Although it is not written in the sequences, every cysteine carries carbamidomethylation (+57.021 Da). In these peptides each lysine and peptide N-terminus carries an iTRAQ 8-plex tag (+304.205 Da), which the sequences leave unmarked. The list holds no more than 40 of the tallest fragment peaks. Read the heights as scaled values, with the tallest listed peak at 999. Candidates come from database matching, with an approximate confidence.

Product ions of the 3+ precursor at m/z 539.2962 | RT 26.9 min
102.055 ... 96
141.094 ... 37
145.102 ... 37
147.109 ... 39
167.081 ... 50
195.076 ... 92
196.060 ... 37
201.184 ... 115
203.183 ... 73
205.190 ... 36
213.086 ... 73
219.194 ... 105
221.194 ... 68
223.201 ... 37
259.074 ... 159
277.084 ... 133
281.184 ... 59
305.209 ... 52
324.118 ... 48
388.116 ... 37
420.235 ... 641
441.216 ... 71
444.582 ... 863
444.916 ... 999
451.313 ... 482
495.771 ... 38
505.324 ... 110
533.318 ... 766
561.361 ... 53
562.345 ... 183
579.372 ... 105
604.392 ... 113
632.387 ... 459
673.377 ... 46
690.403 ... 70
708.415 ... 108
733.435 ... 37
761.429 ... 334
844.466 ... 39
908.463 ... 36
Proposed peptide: DLVEM(ox)EQK, 99%
Elemental formula: C55[13C]14H118N16[15N]2O23S; Error: -5.0 ppm; Backbone bonds with an ion: 7 of 7; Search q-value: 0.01; Precursor neutral mass: 1614.867 Da
Assignments: b2 = 533.318, b1 = 420.235, y1 = 451.313, b3 = 632.387, b4 = 761.429, y2-NH3 = 562.345, internal EM(ox)-H2O = 259.074, internal EM(ox) = 277.084, a3 = 604.392, a2 = 505.324, y3 = 708.415, y2 = 579.372, E immonium = 102.055, y3-H2O = 690.403, y2-H2O = 561.361, tag ion = 305.209, b5-CH4SO = 844.466, a4 = 733.435, b5 = 908.463

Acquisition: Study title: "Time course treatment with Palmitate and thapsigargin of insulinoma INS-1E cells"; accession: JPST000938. The biological material was derived from Rattus rattus. Experimental condition: material: INS-1E insulinoma cells; strain: INS-1E. Proteins were digested with trypsin. Tandem mass spectra were obtained on LTQ Orbitrap Velos by means of HCD fragmentation.